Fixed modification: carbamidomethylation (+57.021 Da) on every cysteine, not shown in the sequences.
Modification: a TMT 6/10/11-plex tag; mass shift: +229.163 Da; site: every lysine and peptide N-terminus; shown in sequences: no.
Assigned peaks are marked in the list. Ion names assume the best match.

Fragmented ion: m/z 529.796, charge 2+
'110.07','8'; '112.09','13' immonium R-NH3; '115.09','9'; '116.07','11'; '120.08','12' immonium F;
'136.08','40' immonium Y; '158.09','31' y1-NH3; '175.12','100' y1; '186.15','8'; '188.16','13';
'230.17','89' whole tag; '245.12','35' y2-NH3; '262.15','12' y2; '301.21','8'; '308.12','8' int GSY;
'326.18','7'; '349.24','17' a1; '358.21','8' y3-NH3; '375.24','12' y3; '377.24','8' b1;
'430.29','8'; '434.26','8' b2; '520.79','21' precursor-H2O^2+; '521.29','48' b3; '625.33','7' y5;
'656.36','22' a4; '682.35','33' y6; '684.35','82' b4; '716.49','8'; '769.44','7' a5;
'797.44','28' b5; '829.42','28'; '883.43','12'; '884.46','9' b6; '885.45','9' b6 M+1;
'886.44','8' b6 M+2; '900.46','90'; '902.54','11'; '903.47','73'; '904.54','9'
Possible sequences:
  FGSYLSR (prob. 99%)
Modified residues: only the fixed ones
Intensity explained: 69%
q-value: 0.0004

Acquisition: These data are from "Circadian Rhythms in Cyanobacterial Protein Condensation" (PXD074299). Sample: Synechococcus elongatus PCC 7942 = FACHB-805. Conditions of this sample: strain: PCC 7942; time: dusk; extract: insoluble pellet fraction. Digested with trypsin. Acquired on Orbitrap Fusion Lumos with HCD.